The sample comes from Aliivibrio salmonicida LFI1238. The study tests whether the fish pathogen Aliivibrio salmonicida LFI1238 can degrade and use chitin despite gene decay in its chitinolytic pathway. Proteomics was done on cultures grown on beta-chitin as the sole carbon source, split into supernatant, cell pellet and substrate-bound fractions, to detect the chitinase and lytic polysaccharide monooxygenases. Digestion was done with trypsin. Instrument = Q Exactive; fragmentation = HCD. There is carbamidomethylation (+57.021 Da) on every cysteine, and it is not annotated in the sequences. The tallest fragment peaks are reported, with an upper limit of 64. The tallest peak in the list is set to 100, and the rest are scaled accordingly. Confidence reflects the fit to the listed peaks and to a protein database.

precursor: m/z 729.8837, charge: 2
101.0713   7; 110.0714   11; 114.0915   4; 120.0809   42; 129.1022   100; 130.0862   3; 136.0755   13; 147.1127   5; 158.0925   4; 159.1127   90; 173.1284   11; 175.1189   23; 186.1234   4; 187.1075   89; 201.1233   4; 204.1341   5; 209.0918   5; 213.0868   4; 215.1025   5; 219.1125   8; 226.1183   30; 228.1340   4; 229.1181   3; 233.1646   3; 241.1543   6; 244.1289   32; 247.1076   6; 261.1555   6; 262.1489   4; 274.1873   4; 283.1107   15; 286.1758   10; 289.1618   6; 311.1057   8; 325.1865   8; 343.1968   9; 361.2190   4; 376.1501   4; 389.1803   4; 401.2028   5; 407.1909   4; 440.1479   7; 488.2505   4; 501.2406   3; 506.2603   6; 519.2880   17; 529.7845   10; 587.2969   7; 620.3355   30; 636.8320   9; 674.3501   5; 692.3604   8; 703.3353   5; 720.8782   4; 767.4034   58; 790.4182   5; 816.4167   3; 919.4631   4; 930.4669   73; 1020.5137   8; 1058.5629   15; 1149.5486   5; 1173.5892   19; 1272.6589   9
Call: SVVDKYFTGTVSR
How sure: 99%
PTMs: none | Formula: C65H103N17O21 | Calculated mass: 1457.7514 Da | Error: +1.0 ppm | Share of listed intensity explained: 67% | Bond coverage: 10 of 12 | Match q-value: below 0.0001 | Organism: Aliivibrio salmonicida | Observed mass: 1457.753 Da | Stretches of unproven order: S1-V2, G9-T10
Identified fragments: 120.0809 immonium F | 136.0755 immonium Y | 158.0925 y1-NH3 | 159.1127 a2 | 173.1284 internal TV-CO | 175.1189 y1 | 187.1075 b2 | 201.1233 internal TV | 215.1025 internal VD | 244.1289 internal DK | 262.1489 y2 | 286.1758 b3 | 343.1968 internal VDK | 361.2190 y3 | 401.2028 b4 | 407.1909 internal DKY | 506.2603 internal VDKY | 519.2880 y5 | 529.7845 y9²⁺ | 587.2969 y10²⁺ | 620.3355 y6 | 636.8320 y11²⁺ | 674.3501 b6-H2O | 692.3604 b6 | 720.8782 prec-H2O²⁺ | 767.4034 y7 | 930.4669 y8 | 1058.5629 y9 | 1173.5892 y10 | 1272.6589 y11